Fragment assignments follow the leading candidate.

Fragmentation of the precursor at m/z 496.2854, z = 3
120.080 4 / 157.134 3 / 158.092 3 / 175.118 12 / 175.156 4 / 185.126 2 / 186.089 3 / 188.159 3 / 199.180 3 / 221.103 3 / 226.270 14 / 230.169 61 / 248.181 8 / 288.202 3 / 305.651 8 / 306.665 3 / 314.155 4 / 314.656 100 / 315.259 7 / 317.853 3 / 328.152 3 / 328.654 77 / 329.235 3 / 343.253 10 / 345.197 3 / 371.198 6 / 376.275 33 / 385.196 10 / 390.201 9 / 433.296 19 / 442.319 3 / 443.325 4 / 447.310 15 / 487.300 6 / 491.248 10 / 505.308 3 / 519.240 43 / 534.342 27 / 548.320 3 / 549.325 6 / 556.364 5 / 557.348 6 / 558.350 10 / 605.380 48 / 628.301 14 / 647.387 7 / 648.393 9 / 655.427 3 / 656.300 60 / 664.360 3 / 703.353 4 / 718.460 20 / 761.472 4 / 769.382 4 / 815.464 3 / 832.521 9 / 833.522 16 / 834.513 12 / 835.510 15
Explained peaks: 376.28 [y1], 447.31 [y2], 534.34 [y3], 605.38 [y4], 718.46 [y5], 549.33 [y8^2], 390.20 [b1], 519.24 [b2], 656.30 [b3], 328.65 [b3^2], 769.38 [b4], 385.20 [b4^2], 491.25 [a2], 628.30 [a3], 157.13 [internal LA-CO], 185.13 [internal LA], 230.17 [whole tag]
Rank 1: [+229.1629]-C[+57.0215]EHLLASAK[+229.1629]
Confidence: 0.99
Competing matches: none
Mods: a TMT 6/10/11-plex tag on the N-terminus, carbamidomethylation on C1 and a TMT 6/10/11-plex tag on K9 | Chemical formula: C59[13C]8H113N15[15N]2O18S | Mass error: -2.4 ppm | Intensity explained: 56% | Bond coverage: 8 of 8 | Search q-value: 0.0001 | Organism: Homo sapiens | Order not shown by the fragments: none

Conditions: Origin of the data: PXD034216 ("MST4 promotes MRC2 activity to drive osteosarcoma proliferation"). The origin of the sample is Homo sapiens. Conditions of this sample: strain: SaOS-2; material: osteosarcoma cells; tmt mix: MST4 overexpression and empty vector control, three replicates each. The proteins were cleaved with trypsin. Peptides were fragmented with HCD and the spectra were recorded on Orbitrap Fusion.